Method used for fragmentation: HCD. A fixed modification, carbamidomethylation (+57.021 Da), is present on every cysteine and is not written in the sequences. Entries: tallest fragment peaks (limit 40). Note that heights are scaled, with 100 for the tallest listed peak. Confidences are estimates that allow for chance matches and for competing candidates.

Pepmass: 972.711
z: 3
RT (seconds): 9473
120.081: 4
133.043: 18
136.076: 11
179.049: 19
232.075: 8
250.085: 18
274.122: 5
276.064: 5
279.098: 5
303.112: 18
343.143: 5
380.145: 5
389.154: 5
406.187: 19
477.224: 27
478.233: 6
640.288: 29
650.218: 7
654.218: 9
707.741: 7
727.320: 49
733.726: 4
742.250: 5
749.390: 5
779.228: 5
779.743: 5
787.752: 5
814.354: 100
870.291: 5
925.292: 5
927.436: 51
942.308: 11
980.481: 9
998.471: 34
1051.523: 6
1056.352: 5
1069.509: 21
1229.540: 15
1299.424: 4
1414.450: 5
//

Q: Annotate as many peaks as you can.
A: y1 +C = 179.049, y2 +A = 250.085, y3 +R = 406.187, y4 +A = 477.224, y5 +Y = 640.288, y6 +S = 727.320, y7 +S = 814.354, y8 +L = 927.436, y9 +A = 998.471, y10 +A = 1069.509, y11 +C = 1229.540, b2 +YD = 279.098, b3 +T = 380.145, b5 +CN = 654.218, b7 +CQ = 942.308, b8 +N = 1056.352, y2-H2O = 232.075, internal-CL = 274.122, internal-DC = 276.064, internal-CAA = 303.112, Imm-C(cam) = 133.043, Imm-Y = 136.076

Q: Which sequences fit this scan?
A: YDTCNCQNNEDCLCAALSSYARAC (99%)

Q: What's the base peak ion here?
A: The signal at m/z 814.354 corresponds to y7, namely the last 7 residues (SSYARAC), charge 1+.

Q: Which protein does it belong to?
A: Mucin-2 (MUC2, Q02817), residues 616 to 639.

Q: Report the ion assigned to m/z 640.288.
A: For m/z 640.288, the assignment is y5: the last 5 residues (YARAC), charge 1+.